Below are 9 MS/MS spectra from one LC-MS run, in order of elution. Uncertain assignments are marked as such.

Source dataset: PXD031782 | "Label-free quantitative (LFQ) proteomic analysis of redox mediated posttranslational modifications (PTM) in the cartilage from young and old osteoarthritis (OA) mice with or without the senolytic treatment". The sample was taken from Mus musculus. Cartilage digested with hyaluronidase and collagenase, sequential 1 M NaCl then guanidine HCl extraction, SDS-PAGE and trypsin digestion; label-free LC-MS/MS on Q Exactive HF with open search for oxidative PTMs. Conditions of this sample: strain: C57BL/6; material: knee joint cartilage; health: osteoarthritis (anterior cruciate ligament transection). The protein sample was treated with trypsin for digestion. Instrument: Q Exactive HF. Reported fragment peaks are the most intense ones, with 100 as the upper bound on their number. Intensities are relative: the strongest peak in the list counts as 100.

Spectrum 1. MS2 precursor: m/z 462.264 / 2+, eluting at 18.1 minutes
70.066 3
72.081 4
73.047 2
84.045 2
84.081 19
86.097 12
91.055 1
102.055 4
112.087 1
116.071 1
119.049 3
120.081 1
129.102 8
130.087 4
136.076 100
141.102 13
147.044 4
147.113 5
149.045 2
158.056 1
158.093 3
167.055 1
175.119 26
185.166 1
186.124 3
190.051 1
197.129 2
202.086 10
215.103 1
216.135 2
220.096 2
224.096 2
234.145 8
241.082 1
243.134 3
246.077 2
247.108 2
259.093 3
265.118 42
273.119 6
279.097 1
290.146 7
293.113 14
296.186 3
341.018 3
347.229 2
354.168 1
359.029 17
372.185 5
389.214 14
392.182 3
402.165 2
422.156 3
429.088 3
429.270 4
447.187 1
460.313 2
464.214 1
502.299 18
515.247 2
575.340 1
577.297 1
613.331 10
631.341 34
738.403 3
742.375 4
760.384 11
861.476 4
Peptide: (cam)-KYDIISK
Est. probability: 0.75
Peak labels: 84.081 is imm(K-NH3) | 86.097 is imm(L/I) | 129.102 is y1-H2O+ | 130.087 is y1-NH3+ | 136.076 is imm(Y) | 147.113 is y1+ | 186.124 is b1+ | 216.135 is y2-H2O+ | 234.145 is y2+ | 347.229 is y3+ | 389.214 is b6++ | 392.182 is int YDI | 447.187 is b3-NH3+ | 460.313 is y4+ | 464.214 is b3+ | 575.340 is y5+ | 577.297 is b4+ | 738.403 is y6+ | 760.384 is b6-NH3+

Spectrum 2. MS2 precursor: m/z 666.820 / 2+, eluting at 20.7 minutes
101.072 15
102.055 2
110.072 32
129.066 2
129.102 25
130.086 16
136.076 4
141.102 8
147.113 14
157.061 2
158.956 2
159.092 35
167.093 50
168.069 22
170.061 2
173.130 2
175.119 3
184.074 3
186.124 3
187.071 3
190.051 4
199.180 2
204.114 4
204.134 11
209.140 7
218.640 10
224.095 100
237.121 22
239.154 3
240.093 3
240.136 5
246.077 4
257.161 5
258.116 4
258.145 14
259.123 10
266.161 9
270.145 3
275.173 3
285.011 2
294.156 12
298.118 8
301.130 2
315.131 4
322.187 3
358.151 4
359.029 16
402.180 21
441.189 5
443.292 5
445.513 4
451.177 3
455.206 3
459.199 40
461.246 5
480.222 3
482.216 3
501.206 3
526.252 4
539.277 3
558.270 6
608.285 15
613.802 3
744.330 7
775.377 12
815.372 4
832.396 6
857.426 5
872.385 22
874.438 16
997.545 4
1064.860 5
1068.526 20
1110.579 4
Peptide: TYH(cam)VGEQWQK
Est. probability: 0.75
Peak labels: 101.072 is imm(Q) | 102.055 is imm(E) | 110.072 is imm(H) | 129.102 is y1-H2O+ | 130.086 is y1-NH3+ | 136.076 is imm(Y) | 147.113 is y1+ | 159.092 is imm(W) | 237.121 is a2+ | 257.161 is y2-H2O+ | 258.145 is y2-NH3+ | 275.173 is y2+ | 315.131 is int GEQ | 441.189 is b3-H2O+ | 459.199 is b3+ | 461.246 is y3+ | 480.222 is int H(cam)VGE | 501.206 is int GEQW | 526.252 is y8-NH3++ | 558.270 is b4+ | 744.330 is b6+ | 775.377 is y6+ | 857.426 is y7-NH3+ | 872.385 is b7+ | 874.438 is y7+ | 1068.526 is y8+

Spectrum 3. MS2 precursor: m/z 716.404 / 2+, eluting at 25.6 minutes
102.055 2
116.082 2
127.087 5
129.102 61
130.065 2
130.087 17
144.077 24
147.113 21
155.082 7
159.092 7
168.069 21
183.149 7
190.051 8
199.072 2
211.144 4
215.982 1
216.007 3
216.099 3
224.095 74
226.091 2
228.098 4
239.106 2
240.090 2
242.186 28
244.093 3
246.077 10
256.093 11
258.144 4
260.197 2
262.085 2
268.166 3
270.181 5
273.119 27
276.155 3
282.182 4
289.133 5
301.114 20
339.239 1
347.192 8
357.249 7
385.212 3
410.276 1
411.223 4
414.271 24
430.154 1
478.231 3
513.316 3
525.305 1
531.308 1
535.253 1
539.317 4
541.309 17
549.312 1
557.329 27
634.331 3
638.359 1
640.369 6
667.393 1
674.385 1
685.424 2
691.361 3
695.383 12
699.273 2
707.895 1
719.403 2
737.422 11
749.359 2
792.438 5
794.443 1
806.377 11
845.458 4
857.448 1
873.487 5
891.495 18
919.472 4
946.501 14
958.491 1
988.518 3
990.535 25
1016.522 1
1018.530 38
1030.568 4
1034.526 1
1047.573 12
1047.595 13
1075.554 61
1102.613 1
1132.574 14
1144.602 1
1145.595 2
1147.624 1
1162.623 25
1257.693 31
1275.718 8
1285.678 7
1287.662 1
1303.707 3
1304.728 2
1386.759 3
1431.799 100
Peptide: (cam)-VLDRPGPPEGPLK
Est. probability: 0.85
Bond coverage: 11 of 12
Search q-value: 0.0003
Source protein: Titin (Ttn, A2ASS6)
Residues the ladder does not order: P8-E9
Peak labels: 102.055 is imm(E) | 127.087 is int PG-CO | 129.102 is a1+ | 130.087 is y1-NH3+ | 147.113 is y1+ | 155.082 is int PG | 183.149 is int PL-CO | 211.144 is int PL | 242.186 is a2+ | 260.197 is y2+ | 268.166 is int GPL | 270.181 is b2+ | 339.239 is y3-H2O+ | 357.249 is y3+ | 385.212 is b3+ | 414.271 is y4+ | 478.231 is int PGPPE | 513.316 is a4+ | 525.305 is y5-H2O+ | 535.253 is int PGPPEG | 541.309 is b4+ | 638.359 is b5+ | 640.369 is y6+ | 667.393 is a6+ | 695.383 is b6+ | 707.895 is prec-NH3++ | 719.403 is y7-H2O+ | 737.422 is y7+ | 792.438 is b7+ | 794.443 is y8+ | 873.487 is y9-H2O+ | 891.495 is y9+ | 990.535 is a9+ | 1018.530 is b9+ | 1030.568 is y10-NH3+ | 1047.595 is y10+ | 1075.554 is b10+ | 1144.602 is y11-H2O+ | 1145.595 is y11-NH3+ | 1162.623 is y11+ | 1257.693 is y12-H2O+ | 1275.718 is y12+ | 1285.678 is b12+ | 1431.799 is prec+

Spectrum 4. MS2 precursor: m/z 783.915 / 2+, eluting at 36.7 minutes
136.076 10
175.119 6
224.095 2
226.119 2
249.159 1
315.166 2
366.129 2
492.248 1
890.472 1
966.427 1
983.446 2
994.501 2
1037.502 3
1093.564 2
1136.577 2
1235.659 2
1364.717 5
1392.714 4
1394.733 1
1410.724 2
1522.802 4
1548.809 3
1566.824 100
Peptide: ATAAVVGVAQPYLER with a sodium ion in place of a proton (+21.982 Da); the site is not settled
Est. probability: 0.40
Peak labels: 136.076 is imm(Y) | 175.119 is y1+ | 226.119 is b3-H2O+ | 315.166 is b4+ | 1037.502 is y9-NH3+ | 1136.577 is y10-NH3+ | 1235.659 is y11-NH3+ | 1364.717 is a14+ | 1392.714 is b14+ | 1394.733 is y13+ | 1566.824 is prec+

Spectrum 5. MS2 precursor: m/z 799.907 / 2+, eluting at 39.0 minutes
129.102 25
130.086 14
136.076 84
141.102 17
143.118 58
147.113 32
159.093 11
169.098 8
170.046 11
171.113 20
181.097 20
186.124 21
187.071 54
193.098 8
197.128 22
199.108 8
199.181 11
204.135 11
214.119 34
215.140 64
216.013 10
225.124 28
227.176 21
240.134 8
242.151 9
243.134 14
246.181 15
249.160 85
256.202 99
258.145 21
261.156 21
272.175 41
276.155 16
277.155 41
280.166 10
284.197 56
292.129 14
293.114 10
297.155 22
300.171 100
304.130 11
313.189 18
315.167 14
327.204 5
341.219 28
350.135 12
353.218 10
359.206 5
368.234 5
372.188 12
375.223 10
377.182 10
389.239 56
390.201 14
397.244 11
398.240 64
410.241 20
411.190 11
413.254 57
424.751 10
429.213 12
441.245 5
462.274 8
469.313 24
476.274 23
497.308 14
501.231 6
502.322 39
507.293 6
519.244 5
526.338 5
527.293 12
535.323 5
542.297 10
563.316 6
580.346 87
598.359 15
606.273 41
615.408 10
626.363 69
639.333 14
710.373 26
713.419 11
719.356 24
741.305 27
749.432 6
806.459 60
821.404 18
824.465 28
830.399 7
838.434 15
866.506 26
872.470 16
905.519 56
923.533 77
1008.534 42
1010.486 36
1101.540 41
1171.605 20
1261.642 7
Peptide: YIVNVYQISEE(cam)GK
Est. probability: 0.70
Peak labels: 129.102 is y1-H2O+ | 130.086 is y1-NH3+ | 136.076 is imm(Y) | 147.113 is y1+ | 186.124 is y2-H2O+ | 204.135 is y2+ | 249.160 is a2+ | 277.155 is b2+ | 372.188 is y3-H2O+ | 390.201 is y3+ | 501.231 is y4-H2O+ | 519.244 is y4+ | 606.273 is y5+ | 719.356 is y6+ | 830.399 is y7-NH3+ | 1010.486 is y8+

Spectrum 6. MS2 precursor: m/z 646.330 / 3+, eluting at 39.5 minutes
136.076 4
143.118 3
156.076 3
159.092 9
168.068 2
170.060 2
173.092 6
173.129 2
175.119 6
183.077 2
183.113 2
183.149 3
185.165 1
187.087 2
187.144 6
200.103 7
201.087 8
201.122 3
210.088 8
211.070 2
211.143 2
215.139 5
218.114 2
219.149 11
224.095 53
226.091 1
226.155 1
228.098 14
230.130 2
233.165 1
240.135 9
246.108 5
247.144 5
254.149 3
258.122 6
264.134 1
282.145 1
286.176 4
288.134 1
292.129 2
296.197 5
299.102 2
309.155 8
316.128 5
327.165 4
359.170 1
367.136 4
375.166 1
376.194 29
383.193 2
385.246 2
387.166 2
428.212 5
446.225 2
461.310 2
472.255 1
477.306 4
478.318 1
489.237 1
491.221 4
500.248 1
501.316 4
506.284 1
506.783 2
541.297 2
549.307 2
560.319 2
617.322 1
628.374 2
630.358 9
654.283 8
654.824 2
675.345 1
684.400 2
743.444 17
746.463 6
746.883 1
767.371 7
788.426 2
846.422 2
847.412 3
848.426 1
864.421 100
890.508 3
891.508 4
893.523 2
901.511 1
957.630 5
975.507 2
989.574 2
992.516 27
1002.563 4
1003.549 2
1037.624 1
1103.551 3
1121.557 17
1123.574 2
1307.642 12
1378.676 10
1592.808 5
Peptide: (cam)-STVTLAWEKPLYDGGSR
Est. probability: 0.70
Peak labels: 136.076 is imm(Y) | 159.092 is imm(W) | 173.129 is int TV-CO | 175.119 is y1+ | 183.113 is int TV-H2O | 183.149 is int PL-CO | 187.144 is int TL-CO | 201.122 is int TV | 211.143 is int PL | 215.139 is int TL | 218.114 is a2+ | 226.155 is int KP | 228.098 is b2-H2O+ | 230.130 is int AW-CO | 246.108 is b2+ | 258.122 is int AW | 286.176 is int TLA | 288.134 is int WE-CO | 316.128 is int WE | 327.165 is b3-H2O+ | 359.170 is y4-NH3+ | 376.194 is y4+ | 385.246 is int VTLA | 387.166 is int AWE | 428.212 is b4-H2O+ | 446.225 is b4+ | 472.255 is int TLAW | 489.237 is int PLYD | 491.221 is y5+ | 500.248 is int LAWE | 541.297 is b5-H2O+ | 654.283 is y6+ | 767.371 is y7+ | 864.421 is y8+ | 992.516 is y9+ | 1103.551 is y10-H2O+ | 1121.557 is y10+ | 1307.642 is y11+ | 1378.676 is y12+ | 1592.808 is y14+

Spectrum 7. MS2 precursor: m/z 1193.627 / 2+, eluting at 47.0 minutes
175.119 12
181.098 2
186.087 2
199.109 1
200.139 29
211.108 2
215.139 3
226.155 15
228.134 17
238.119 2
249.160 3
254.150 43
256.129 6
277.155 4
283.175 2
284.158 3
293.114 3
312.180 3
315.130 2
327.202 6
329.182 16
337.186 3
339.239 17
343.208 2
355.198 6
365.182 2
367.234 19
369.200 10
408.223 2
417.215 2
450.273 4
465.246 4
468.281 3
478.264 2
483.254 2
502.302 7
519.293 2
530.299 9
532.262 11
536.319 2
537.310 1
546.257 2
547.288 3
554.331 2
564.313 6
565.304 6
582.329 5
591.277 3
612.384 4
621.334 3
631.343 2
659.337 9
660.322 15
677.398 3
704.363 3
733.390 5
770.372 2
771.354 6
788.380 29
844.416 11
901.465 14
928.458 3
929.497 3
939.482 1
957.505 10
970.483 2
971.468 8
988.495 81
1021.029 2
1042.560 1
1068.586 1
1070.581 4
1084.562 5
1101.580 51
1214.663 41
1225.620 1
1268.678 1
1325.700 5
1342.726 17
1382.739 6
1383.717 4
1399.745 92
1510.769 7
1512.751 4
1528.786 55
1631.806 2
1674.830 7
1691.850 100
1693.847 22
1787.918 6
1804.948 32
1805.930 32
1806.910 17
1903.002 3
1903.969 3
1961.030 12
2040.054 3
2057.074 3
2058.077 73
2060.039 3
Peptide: (cam)-GLTPGVIYEGQLISIQQYGHR
Est. probability: 0.55
Peak labels: 175.119 is y1+ | 181.098 is int TP-H2O | 186.087 is int GQ | 199.109 is int TP | 200.139 is a2+ | 215.139 is int LT | 228.134 is b2+ | 238.119 is int TPG-H2O | 249.160 is int IY-CO | 254.150 is int PGV | 256.129 is int TPG | 277.155 is int IY | 293.114 is int YE | 312.180 is y2+ | 315.130 is int EGQ | 329.182 is b3+ | 355.198 is int TPGV | 367.234 is int PGVI | 369.200 is y3+ | 408.223 is b4-H2O+ | 465.246 is b5-H2O+ | 483.254 is b5+ | 530.299 is int PGVIY | 532.262 is y4+ | 554.331 is a6+ | 564.313 is b6-H2O+ | 582.329 is b6+ | 659.337 is int PGVIYE | 660.322 is y5+ | 677.398 is b7-H2O+ | 771.354 is y6-NH3+ | 788.380 is y6+ | 901.465 is y7+ | 970.483 is y8-H2O+ | 971.468 is y8-NH3+ | 988.495 is y8+ | 1021.029 is y18-NH3++ | 1084.562 is y9-NH3+ | 1101.580 is y9+ | 1214.663 is y10+ | 1325.700 is y11-NH3+ | 1342.726 is y11+ | 1399.745 is y12+ | 1510.769 is y13-H2O+ | 1528.786 is y13+ | 1674.830 is y14-NH3+ | 1691.850 is y14+ | 1787.918 is y15-NH3+ | 1804.948 is y15+ | 1961.030 is y17+ | 2040.054 is y18-H2O+ | 2057.074 is b19-H2O+ | 2058.077 is y18+

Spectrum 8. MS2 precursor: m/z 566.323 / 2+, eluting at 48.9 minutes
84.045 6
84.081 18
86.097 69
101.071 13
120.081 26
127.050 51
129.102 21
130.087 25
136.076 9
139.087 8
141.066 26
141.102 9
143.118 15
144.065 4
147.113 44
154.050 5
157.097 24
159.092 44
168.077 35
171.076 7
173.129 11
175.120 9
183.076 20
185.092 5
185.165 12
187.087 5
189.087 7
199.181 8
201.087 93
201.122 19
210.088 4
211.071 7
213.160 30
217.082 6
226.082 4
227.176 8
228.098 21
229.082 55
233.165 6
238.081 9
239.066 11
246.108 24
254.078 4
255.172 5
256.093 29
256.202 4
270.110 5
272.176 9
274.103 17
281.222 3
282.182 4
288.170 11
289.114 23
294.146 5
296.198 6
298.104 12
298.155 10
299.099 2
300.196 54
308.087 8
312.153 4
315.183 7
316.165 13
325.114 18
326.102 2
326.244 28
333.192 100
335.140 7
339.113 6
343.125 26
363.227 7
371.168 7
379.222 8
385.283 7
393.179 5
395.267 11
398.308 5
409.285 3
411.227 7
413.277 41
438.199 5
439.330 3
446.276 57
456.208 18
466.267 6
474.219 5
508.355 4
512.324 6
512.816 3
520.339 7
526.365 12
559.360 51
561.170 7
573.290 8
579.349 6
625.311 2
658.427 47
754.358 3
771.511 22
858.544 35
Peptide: (cam)-DTSLVILWK
Est. probability: 0.65
Alternatives: D(cam)TSLVILWK (confidence 0.05)
The fragments leave the site open.
Peak labels (top candidate): 84.081 is imm(K-NH3) | 86.097 is imm(L/I) | 129.102 is y1-H2O+ | 130.087 is y1-NH3+ | 147.113 is y1+ | 159.092 is imm(W) | 246.108 is a2+ | 256.093 is b2-H2O+ | 274.103 is b2+ | 315.183 is y2-H2O+ | 316.165 is y2-NH3+ | 326.244 is int LVI | 333.192 is y2+ | 343.125 is b3-H2O+ | 413.277 is int SLVI | 439.330 is int LVIL | 446.276 is y3+ | 456.208 is b4-H2O+ | 474.219 is b4+ | 512.324 is int VILW | 559.360 is y4+ | 573.290 is b5+ | 658.427 is y5+ | 771.511 is y6+ | 858.544 is y7+

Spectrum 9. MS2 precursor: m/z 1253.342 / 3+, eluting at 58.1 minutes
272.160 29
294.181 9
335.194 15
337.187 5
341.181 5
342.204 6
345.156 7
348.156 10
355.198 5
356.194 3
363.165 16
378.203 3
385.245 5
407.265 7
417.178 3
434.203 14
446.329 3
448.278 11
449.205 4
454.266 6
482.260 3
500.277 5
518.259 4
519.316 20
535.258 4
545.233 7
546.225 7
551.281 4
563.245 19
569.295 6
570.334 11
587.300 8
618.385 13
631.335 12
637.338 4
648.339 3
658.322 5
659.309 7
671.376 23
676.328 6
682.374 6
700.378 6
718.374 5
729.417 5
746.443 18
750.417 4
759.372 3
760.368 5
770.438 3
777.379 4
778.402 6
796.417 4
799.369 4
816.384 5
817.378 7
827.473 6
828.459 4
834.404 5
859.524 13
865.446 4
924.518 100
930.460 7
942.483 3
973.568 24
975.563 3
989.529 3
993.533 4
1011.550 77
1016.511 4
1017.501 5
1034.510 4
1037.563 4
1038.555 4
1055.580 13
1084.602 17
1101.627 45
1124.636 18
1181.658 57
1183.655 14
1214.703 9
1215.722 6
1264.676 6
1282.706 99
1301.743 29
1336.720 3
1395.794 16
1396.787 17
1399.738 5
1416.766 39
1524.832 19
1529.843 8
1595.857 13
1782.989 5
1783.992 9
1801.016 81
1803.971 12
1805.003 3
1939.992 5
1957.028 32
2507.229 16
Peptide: SALLDSIQNLQVALTSKQQSLETAM(ox)SFVARNTFK selected as M+2
Est. probability: 0.85
Bond coverage: 13 of 33
Source protein: Collagen alpha-3(VI) chain (Col6a3, E9PWQ3)
Residues the ladder does not order: S1-L3, A13-K17, Q18-L21, E22-T32, F33-K34
Peak labels: 272.160 is b3+ | 294.181 is y2+ | 342.204 is int LLD | 345.156 is int NTF-H2O | 356.194 is int IQN | 363.165 is int NTF | 378.203 is y3-NH3+ | 385.245 is b4+ | 482.260 is b5-H2O+ | 500.277 is b5+ | 569.295 is b6-H2O+ | 587.300 is b6+ | 648.339 is y5-NH3+ | 682.374 is b7-H2O+ | 700.378 is b7+ | 759.372 is y13++ | 828.459 is b8+ | 942.483 is b9+ | 1011.550 is b19-NH3++ | 1037.563 is b10-H2O+ | 1038.555 is b10-NH3+ | 1055.580 is b10+ | 1183.655 is b11+ | 1264.676 is b12-H2O+ | 1282.706 is b12+ | 1336.720 is b13-NH3+ | 1782.989 is b17+ | 1783.992 is b17+ isotope